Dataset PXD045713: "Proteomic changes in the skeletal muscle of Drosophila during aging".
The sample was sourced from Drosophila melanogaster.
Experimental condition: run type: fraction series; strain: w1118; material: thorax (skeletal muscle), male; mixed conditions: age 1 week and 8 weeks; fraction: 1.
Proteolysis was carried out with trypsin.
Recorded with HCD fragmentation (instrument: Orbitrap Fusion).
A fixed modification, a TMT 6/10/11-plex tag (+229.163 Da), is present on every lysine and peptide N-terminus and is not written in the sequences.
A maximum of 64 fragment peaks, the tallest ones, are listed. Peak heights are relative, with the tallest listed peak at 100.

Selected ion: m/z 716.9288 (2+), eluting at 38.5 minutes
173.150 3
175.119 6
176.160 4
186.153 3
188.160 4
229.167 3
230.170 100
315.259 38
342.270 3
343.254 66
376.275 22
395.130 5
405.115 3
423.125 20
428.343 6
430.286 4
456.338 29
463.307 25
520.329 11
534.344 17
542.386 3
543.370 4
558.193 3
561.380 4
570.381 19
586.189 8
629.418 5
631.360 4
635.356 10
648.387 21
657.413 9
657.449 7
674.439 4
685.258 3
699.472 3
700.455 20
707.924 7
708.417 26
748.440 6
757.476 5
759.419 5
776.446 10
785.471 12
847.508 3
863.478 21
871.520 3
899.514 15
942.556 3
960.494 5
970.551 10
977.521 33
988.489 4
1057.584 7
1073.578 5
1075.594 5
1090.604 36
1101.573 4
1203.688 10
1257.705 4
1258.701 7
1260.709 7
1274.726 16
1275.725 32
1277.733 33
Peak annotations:
mz,ion
230.170,tag ion
315.259,a1
343.254,b1
376.275,y1
428.343,a2
456.338,b2
463.307,y2
534.344,y3
542.386,a3
570.381,b3
629.418,a4
631.360,y4-NH3
648.387,y4
657.413,b4
707.924,precursor-H2O++
708.417,precursor-NH3++
757.476,a5
759.419,y5-NH3
776.446,y5
785.471,b5
863.478,y6
871.520,a6
899.514,b6
942.556,a7
960.494,y7-NH3
970.551,b7
977.521,y7
1057.584,b8
1073.578,y8-NH3
1090.604,y8
Shortlist:
1) IINSQNASK 99%
Bonds covered: 8 of 8
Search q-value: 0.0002
Organism: Drosophila melanogaster
Precursor neutral mass: 1431.843 Da
Stretches of unproven order: none